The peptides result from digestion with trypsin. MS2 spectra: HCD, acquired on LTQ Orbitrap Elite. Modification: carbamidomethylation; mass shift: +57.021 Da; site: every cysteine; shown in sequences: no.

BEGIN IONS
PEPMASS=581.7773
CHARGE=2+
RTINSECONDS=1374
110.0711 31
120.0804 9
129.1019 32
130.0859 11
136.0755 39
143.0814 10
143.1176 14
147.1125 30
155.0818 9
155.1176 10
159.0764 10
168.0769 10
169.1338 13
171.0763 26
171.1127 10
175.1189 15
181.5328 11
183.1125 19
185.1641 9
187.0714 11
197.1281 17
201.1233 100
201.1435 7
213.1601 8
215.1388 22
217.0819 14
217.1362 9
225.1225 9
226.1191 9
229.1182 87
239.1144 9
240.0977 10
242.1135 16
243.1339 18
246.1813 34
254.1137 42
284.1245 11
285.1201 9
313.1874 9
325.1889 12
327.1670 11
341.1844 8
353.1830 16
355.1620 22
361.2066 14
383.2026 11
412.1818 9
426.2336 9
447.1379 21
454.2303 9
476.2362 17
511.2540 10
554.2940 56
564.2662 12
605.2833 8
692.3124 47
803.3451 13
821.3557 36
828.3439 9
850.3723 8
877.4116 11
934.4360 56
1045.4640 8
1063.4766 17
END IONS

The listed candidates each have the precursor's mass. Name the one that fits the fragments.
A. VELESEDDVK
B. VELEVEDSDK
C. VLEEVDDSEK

Answer A: VELESEDDVK. Ion matches (b and y): 10 for A, 6 for B and 5 for C.

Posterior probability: 99%
Peak annotations: 201.1233 a2; 229.1182 b2; 934.4360 y8; 692.3124 y6; 821.3557 y7; 246.1813 y2; 129.1019 y1-H2O; 147.1125 y1; 447.1379 int. SEDD; 1063.4766 y9; 476.2362 y4; 361.2066 y3; 803.3451 y7-H2O; 130.0859 y1-NH3; 1045.4640 y9-H2O; 605.2833 y5